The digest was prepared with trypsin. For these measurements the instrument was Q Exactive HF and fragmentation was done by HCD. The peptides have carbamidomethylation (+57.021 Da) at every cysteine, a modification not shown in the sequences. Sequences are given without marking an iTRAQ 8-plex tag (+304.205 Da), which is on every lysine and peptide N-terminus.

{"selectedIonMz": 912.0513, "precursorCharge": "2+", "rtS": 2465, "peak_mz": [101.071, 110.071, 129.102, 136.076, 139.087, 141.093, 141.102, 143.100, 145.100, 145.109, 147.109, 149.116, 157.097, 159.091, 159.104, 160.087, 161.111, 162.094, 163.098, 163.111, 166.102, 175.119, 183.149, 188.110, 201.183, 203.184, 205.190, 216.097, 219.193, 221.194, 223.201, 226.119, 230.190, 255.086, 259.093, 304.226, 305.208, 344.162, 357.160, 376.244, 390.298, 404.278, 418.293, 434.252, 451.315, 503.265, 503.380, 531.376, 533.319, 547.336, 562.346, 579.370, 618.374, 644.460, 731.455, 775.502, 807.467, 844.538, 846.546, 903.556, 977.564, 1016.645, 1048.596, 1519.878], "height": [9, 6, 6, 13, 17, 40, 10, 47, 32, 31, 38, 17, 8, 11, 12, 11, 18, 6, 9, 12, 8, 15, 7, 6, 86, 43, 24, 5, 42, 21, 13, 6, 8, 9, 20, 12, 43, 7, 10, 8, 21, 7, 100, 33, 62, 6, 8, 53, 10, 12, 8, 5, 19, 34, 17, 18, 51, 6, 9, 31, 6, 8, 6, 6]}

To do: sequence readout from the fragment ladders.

The precursor m/z of 912.0513 at charge 2+ translates to a neutral mass of 1822.088 Da.

y series (read from the C-terminus; start 19.018, water plus a proton):
y1 451.315: +432.297 = K(+304.21)
y2 579.370: +128.055 = Q
y4 807.467: +228.097 = maybe D + L/I, or E + V, or M + P, or N + N; order not shown
y6 977.564: +170.097 = maybe A + V, or G + L/I; order not shown
y7 1048.596: +71.032 = A
Subtract the last y ion from the whole peptide (MH+): 774.50 = an open gap

In the b series, reading runs from the N-terminus and begins at a proton (1.007):
b1 418.293: +417.286 = L/I with the terminal +304.21
b2 531.376: +113.083 = L/I
b3 644.460: +113.084 = L/I
b4 775.502: +131.042 = M
b5 846.546: +71.044 = A
b6 903.556: +57.010 = G
b7 1016.645: +113.089 = L/I

Partial sequence: LLLMAGL{228.097}QK. Leu and Ile weigh the same, so both are written L.

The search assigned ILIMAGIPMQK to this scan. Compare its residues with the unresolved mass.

- PM: calculated 228.093, observed 228.097
The peptide's calculated mass is 1822.103 Da.

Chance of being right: 90%
Identified fragments:
451.315 y1
579.370 y2
807.467 y4
977.564 y6
1048.596 y7
418.293 b1
531.376 b2
644.460 b3
775.502 b4
846.546 b5
903.556 b6
1016.645 b7
562.346 y2-NH3
390.298 a1
503.380 a2
101.071 imm(Q)
305.208 intact tag